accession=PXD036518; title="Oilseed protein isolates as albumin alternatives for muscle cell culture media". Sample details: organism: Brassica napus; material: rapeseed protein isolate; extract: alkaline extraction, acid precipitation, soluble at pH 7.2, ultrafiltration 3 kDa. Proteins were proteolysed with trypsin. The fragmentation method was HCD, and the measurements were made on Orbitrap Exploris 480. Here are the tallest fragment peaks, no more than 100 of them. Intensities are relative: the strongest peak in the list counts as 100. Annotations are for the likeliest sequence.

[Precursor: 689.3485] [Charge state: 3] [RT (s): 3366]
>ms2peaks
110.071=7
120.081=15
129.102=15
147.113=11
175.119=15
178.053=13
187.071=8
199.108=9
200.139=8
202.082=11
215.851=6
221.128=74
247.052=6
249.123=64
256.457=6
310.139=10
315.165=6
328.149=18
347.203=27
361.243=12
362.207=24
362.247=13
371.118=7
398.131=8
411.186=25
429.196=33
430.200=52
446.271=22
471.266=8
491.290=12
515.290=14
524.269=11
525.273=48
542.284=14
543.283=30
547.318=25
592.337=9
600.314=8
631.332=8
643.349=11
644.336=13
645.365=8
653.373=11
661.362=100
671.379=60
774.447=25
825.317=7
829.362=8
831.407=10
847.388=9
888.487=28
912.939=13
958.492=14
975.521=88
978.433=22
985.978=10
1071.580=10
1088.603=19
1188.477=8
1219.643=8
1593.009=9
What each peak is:
* 175.12 = y1 +R
* 347.20 = y3 +AT
* 446.27 = y4 +V
* 547.32 = y5 +T
* 661.36 = y6 +N
* 774.45 = y7 +I
* 888.49 = y8 +N
* 975.52 = y9 +S
* 1088.60 = y10 +L
* 1219.64 = y11 +M
* 249.12 = b2 +TF
* 362.21 = b3 +L
* 847.39 = b8
* 978.43 = b9 +M
* 643.35 = y6-H2O
* 644.34 = y6-NH3
* 958.49 = y9-NH3
* 1071.58 = y10-NH3
* 600.31 = b6-H2O
* 221.13 = a2
* 202.08 = int. SN
* 315.17 = int. LSN
* 120.08 = immonium F
Likeliest peptide: TFLAGQDNMLSNINTVATR (0.99)
PTMs: none
Formula: C87H144N26O30S
Theoretical neutral mass: 2065.0262 Da
Precursor error: -1.2 ppm